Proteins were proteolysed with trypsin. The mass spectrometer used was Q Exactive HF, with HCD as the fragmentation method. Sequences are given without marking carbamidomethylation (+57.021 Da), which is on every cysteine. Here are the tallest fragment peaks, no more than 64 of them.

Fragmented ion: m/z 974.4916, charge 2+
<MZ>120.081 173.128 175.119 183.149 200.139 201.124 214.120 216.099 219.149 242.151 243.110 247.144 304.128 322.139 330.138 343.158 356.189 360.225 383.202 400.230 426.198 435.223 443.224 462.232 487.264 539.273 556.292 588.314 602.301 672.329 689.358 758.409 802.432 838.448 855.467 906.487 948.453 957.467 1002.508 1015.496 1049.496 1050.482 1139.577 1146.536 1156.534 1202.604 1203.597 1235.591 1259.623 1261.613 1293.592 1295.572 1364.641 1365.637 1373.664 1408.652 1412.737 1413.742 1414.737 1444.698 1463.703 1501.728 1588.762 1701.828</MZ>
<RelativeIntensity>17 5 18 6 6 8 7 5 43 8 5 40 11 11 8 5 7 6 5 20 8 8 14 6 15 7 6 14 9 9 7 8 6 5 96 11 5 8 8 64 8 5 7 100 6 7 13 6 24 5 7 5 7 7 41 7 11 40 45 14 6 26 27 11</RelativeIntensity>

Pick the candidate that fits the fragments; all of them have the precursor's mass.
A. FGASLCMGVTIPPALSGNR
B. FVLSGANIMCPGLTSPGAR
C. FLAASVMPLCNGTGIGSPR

Final answer: B, FVLSGANIMCPGLTSPGAR.

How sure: 0.99
Assigned peaks: {"y1": 175.119, "y4": 400.230, "y5": 487.264, "y6": 588.314, "y8": 758.409, "y9": 855.467, "y10": 1015.496, "y11": 1146.536, "y12": 1259.623, "y13": 1373.664, "y14": 1444.698, "y15": 1501.728, "y16": 1588.762, "y17": 1701.828, "b2": 247.144, "b3": 360.225, "b7": 689.358, "b8": 802.432, "y4-NH3": 383.202, "y9-NH3": 838.448, "b7-NH3": 672.329, "a2": 219.149, "internal-LS-CO": 173.128, "internal-LS": 201.124, "internal-SGA": 216.099, "internal-GAN": 243.110, "internal-SGAN": 330.138, "internal-TSPG": 343.158, "internal-GANI": 356.189, "F immonium": 120.081}